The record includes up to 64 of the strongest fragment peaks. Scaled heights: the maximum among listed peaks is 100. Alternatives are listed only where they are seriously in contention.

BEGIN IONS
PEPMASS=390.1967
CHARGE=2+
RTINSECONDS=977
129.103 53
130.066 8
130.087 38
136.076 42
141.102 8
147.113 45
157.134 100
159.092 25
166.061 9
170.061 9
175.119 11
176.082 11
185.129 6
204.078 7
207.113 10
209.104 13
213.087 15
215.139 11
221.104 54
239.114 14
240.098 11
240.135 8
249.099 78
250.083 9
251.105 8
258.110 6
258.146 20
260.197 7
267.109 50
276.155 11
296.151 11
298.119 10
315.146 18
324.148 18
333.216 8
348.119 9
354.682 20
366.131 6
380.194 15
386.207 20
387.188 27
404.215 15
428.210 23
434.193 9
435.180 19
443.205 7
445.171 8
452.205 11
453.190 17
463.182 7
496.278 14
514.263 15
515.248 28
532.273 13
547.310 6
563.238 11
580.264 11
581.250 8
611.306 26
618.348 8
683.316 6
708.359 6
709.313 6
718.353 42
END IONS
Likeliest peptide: APDYSVK - fairly confident
Modifications: none
Monoisotopic mass: 778.3861 Da
Explained intensity: 22%
Backbone bonds with an ion: 5 of 6
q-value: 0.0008
Measured neutral mass: 778.379 Da
Order taken from the database: S5-V6
Identified fragments: 129.103: y_1-H2O; 130.087: y_1-NH3; 136.076: imm. Y; 141.102: a_2; 147.113: y_1; 333.216: y_3; 354.682: y_6 2+; 496.278: y_4; 611.306: y_5; 708.359: y_6

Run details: The biological source of the sample is Moorella thermoacetica ATCC 39073. Cleaved with trypsin. Instrument and fragmentation method: Orbitrap Fusion Lumos, HCD.